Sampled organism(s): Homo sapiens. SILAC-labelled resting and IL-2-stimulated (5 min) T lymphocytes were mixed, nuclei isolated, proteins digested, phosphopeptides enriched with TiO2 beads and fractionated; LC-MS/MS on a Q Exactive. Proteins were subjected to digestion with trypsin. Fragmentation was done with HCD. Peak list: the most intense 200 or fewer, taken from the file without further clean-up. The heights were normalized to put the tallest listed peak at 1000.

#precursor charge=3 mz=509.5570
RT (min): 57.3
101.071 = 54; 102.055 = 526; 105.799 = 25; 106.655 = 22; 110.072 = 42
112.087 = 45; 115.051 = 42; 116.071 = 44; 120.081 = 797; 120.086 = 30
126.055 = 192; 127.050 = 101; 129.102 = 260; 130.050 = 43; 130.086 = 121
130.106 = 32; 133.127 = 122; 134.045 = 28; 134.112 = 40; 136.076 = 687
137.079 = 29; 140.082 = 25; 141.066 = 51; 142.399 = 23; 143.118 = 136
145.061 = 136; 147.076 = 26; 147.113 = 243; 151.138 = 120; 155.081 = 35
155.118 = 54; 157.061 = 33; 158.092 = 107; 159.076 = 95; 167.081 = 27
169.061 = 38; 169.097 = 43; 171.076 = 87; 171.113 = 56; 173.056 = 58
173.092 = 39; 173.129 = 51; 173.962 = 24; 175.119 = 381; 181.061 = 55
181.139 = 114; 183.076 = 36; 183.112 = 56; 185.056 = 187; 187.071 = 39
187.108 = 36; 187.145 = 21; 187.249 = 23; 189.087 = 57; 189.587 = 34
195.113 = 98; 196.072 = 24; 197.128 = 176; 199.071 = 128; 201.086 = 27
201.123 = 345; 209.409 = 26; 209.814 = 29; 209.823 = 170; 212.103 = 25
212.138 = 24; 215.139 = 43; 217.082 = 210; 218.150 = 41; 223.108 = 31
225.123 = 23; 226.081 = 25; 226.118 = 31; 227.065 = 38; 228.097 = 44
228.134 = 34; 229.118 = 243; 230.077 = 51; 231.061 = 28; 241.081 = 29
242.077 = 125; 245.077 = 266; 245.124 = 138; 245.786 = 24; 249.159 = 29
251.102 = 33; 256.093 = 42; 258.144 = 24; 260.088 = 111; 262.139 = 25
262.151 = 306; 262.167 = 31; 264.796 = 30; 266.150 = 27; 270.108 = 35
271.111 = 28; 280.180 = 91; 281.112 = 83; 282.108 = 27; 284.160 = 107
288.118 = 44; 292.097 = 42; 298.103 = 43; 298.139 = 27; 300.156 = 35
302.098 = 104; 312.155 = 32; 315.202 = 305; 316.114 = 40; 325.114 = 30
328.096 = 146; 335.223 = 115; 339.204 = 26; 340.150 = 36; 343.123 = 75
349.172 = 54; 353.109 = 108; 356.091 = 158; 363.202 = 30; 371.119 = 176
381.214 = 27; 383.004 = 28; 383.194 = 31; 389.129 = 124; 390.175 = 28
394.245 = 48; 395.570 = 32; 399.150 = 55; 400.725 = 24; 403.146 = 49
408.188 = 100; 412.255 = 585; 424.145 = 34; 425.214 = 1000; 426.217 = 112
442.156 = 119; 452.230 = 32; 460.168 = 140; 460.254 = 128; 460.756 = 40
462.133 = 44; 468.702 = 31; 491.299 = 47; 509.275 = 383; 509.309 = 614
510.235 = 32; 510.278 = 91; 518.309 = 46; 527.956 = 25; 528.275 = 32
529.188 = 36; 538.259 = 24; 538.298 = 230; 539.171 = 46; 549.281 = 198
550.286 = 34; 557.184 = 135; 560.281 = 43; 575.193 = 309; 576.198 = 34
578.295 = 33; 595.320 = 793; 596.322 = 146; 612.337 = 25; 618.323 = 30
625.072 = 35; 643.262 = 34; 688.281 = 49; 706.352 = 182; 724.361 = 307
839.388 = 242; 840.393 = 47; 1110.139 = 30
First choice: N(+0.98)GSEADIDEGLYSR
ID confidence: 0.99
PTMs: deamidation on N1
Chemical formula: C62H95N17O28
Precursor error: -2.7 ppm
Matched intensity: 50%
Bonds covered: 12 of 13
Protein: Ubiquitin-like modifier-activating enzyme 1 (UBA1, P22314)
Location: 44-57
Organism: Homo sapiens
Precursor neutral mass: 1525.649 Da
Order taken from the database: N1-G2
Marked peaks: y3 425.214, y5 595.320, imm(Y) 136.076, imm(E) 102.055, y1 175.119, internal DI-28 201.123, b6 575.193, y6 724.361, y2 262.151, internal DE 245.077, internal DI 229.118, y7 839.388, y4 538.298, internal SE 217.082, y6-18 706.352, b4-18 371.119, y5 isotope 596.322, b5 460.168, y2-17 245.124, internal GL-28 143.118, a2 145.061, b6-18 557.184, internal SE-18 199.071, b3-18 242.077, b4 389.129, b5-18 442.156, y3 isotope 426.217, b3 260.088, y1-17 158.092, internal DEG 302.098, y3-17 408.188, internal AD-28 159.076, b2 173.056, internal SE-28 189.087, internal GL 171.113, internal SEAD 403.146, b7 688.281, y7 isotope 840.393, imm(R-17) 112.087, internal SEA 288.118, internal EAD-18 298.103, internal EAD 316.114, internal AD 187.071, internal EA-28 173.092, internal DE-18 227.065, internal EA-18 183.076, internal ADI 300.156, internal SEA-18 270.108, b6 isotope 576.198, internal YS 251.102, y5-17 578.295, internal YS-28 223.108, imm(Y) isotope 137.079, internal EA 201.086